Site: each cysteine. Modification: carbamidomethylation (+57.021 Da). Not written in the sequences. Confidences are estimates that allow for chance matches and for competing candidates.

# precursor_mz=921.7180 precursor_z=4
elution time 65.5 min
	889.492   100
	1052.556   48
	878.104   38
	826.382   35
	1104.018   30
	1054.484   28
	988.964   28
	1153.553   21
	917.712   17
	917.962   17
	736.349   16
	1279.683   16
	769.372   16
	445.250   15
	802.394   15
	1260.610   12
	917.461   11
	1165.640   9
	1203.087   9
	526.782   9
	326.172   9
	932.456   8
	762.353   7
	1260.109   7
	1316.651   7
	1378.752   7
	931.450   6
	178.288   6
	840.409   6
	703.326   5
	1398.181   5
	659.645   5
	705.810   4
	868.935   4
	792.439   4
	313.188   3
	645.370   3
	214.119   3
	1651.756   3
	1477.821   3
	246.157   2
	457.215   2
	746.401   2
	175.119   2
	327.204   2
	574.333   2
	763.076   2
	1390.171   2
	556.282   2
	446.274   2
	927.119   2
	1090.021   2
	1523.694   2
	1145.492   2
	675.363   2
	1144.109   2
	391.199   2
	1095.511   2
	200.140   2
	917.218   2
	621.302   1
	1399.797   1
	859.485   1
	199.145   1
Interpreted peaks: 175.12 is y1; 246.16 is y2; 446.27 is y4; 574.33 is y5; 645.37 is y6; 792.44 is y7; 889.49 is y8; 445.25 is y8²⁺; 1052.56 is y9; 526.78 is y9²⁺; 1165.64 is y10; 1279.68 is y11; 1378.75 is y12; 1477.82 is y13; 457.22 is b4; 1145.49 is b10; 705.81 is b12²⁺; 1523.69 is b13; 762.35 is b13²⁺; 1651.76 is b14; 826.38 is b14²⁺; 931.45 is b16²⁺; 621.30 is b16³⁺; 988.96 is b17²⁺; 659.65 is b17³⁺; 1054.48 is b18²⁺; 703.33 is b18³⁺; 1104.02 is b19²⁺; 736.35 is b19³⁺; 1153.55 is b20²⁺; 769.37 is b20³⁺; 1203.09 is b21²⁺; 802.39 is b21³⁺; 1260.11 is b22²⁺; 840.41 is b22³⁺; 1316.65 is b23²⁺; 878.10 is b23³⁺; 1398.18 is b24²⁺; 932.46 is b24³⁺; 1095.51 is b19-NH3²⁺; 917.22 is prec-H2O⁴⁺; 917.46 is prec-NH3⁴⁺; 199.15 is internal-VV; 214.12 is internal-VN; 313.19 is internal-VVN; 326.17 is internal-PID; 327.20 is internal-VNL; 391.20 is internal-NLY; 556.28 is internal-PIDMV; 917.71 is prec-NH3⁴⁺+i; 917.96 is prec-NH3⁴⁺+2i; 1260.61 is b22²⁺+i
Suggested sequence: RGQDDAIMEEHQIQPIDMVVVNLYPFAQTVAR, probability 99%
Formula: C161H255N45O50S2; Theoretical neutral mass: 3682.8236 Da; Intensity explained: 96%; Bond coverage: 20 of 31; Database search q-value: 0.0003; Protein match: Bifunctional purine biosynthesis protein PurH (purH, Q8X611); Order taken from the database: R1-D4, D5-E10, H11-Q12, P15-I16, T29-V30

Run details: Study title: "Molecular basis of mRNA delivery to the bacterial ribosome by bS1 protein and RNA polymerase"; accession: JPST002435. Derived from Escherichia coli. The sample: fraction: peptide SEC fraction 5. The peptides result from digestion with trypsin. Fragmentation by HCD; spectra measured on Orbitrap Fusion Lumos.